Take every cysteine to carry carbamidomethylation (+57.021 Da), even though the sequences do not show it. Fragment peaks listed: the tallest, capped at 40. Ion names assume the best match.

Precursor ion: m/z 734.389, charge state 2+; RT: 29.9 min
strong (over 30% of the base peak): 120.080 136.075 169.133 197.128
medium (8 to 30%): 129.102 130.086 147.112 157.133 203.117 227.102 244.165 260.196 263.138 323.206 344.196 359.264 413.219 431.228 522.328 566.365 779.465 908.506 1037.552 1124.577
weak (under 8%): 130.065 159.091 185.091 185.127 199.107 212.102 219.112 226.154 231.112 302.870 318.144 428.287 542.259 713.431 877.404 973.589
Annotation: 197.128 = b2; 120.080 = immonium F; 169.133 = a2; 136.075 = immonium Y; 129.102 = y1-18; 147.112 = y1; 1124.577 = y10; 344.196 = b3; 130.086 = y1-17; 260.196 = y2; 779.465 = y7; 359.264 = y3; 908.506 = y8; 263.138 = YV internal; 522.328 = y4; 413.219 = b4-18; 431.228 = b4; 1037.552 = y9; 542.259 = b5-18
Assignment: [+26.0157]-LGFSEEGSLYVLK
Posterior probability: 85%
Theoretical neutral mass: 1466.7657 Da
Share of listed intensity explained: 68%
Bonds covered: 9 of 12
Protein match: Calsequestrin-2 (Casq2, O09161)
Species: Mus musculus

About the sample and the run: Sampled organism(s): Mus musculus. Experimental condition: genotype: wild type; treatment: anti-MCCA antibody pull-down. The peptides come from proteins digested with trypsin. Precursors were fragmented using HCD; instrument: Q Exactive.